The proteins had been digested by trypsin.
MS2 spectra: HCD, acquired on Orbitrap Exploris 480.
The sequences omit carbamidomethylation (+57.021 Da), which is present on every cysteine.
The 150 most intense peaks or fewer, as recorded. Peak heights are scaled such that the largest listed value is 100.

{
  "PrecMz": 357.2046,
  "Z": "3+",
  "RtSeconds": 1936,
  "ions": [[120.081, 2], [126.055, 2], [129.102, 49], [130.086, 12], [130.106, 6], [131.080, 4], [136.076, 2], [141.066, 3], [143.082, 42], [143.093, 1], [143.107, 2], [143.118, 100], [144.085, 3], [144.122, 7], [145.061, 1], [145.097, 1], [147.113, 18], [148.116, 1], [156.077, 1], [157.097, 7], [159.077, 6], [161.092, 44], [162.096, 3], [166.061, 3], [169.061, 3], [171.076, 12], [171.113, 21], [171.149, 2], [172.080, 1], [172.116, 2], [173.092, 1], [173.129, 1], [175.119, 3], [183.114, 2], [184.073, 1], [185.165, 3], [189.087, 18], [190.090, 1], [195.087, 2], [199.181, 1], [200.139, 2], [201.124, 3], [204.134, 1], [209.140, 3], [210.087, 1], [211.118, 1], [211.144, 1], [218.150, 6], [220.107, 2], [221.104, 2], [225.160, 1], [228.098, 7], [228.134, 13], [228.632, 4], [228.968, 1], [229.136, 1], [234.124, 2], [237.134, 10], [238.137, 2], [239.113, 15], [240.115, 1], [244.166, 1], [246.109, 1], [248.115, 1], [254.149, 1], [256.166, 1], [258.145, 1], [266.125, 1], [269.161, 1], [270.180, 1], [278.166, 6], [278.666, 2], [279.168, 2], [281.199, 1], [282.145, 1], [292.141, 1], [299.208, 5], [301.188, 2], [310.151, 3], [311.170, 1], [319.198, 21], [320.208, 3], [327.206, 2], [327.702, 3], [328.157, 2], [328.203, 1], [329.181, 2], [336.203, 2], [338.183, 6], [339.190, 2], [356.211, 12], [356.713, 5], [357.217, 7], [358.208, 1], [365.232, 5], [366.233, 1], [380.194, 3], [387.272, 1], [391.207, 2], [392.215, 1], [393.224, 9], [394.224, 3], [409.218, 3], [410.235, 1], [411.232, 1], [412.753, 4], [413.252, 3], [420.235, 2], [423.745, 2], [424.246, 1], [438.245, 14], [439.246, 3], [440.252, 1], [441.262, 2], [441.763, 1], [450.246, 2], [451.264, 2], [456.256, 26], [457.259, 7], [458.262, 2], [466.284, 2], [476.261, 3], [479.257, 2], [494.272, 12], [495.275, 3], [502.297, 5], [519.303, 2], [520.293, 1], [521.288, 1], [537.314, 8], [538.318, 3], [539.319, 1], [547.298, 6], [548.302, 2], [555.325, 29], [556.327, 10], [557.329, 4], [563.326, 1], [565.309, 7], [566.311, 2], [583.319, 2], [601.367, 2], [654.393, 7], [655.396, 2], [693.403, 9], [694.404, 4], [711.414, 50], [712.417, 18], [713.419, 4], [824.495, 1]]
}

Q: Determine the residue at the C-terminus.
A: K (lysine).

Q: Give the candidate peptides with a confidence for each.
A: STGLGVVHTAK
Confidence: 99%

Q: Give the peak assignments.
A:
147.11: y1
218.15: y2
319.20: y3
456.26: y4
228.63: y4++
555.33: y5
278.17: y5++
654.39: y6
327.70: y6++
711.41: y7
824.50: y8
412.75: y8++
441.26: y9++
189.09: b2
246.11: b3
129.10: y1-H2O
130.09: y1-NH3
200.14: y2-H2O
201.12: y2-NH3
301.19: y3-H2O
438.25: y4-H2O
537.31: y5-H2O
269.16: y5-H2O++
693.40: y7-H2O
171.08: b2-H2O
228.10: b3-H2O
161.09: a2
131.08: int TG-CO
141.07: int TG-H2O
143.12: int GL-CO
145.10: int TA-CO
157.10: int GV
159.08: int TG
171.11: int GL
173.09: int TA
209.14: int VH-CO
211.12: int HT-CO
221.10: int HT-H2O
228.13: int GLG
237.13: int VH
239.11: int HT
256.17: int GVV
270.18: int LGV
292.14: int HTA-H2O
310.15: int HTA
327.21: int GLGV
329.18: int TGLG
336.20: int VVH
338.18: int VHT
393.22: int GVVH
409.22: int VHTA
130.11: y1-H2O M+1
144.12: int GL-CO M+1
148.12: y1 M+1
162.10: a2 M+1
172.08: b2-H2O M+1
172.12: int GL M+1
190.09: b2 M+1
229.14: int GLG M+1
238.14: int VH M+1
240.12: int HT M+1
278.67: y5++ M+1
328.20: y6++ M+1
339.19: int VHT M+1
394.22: int GVVH M+1
413.25: y8++ M+1
439.25: y4-H2O M+1
440.25: y4-H2O M+2
441.76: y9++ M+1
457.26: y4 M+1
458.26: y4 M+2
538.32: y5-H2O M+1
539.32: y5-H2O M+2
556.33: y5 M+1
557.33: y5 M+2
655.40: y6 M+1
694.40: y7-H2O M+1
712.42: y7 M+1
713.42: y7 M+2

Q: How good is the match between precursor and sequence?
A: The m/z calculates to 357.2049, so the error is -0.7 ppm.

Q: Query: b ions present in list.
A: b2 and b3.